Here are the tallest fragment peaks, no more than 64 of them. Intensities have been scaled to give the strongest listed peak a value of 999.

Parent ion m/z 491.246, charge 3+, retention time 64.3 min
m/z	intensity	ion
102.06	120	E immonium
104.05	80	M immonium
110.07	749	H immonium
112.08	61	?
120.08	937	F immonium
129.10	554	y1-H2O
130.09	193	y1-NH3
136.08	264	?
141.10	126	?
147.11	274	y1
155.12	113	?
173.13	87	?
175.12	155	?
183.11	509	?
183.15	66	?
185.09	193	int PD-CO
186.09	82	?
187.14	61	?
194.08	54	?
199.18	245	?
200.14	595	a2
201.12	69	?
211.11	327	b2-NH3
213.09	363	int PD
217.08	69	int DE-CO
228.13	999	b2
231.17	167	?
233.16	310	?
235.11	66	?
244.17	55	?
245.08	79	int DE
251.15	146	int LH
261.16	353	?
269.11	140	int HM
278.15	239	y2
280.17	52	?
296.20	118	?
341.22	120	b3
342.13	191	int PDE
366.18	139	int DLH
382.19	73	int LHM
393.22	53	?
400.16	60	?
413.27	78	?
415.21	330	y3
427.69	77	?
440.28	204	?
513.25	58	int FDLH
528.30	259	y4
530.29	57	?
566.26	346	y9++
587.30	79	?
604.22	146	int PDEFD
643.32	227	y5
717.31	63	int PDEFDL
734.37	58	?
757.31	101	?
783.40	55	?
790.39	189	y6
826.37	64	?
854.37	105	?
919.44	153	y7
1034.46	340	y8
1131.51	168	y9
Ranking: {"LNLPDEFDLHMK": "secure"}
Formula: C66H102N16O20S | Calculated monoisotopic mass: 1470.7177 Da | Cleavages seen: 10 of 11 | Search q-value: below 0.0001 | Observed mass: 1470.716 Da | Order taken from the database: L1-N2

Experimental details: Sample organism: Drosophila melanogaster. The proteins were cleaved with trypsin. Run on Q Exactive, fragmented with HCD.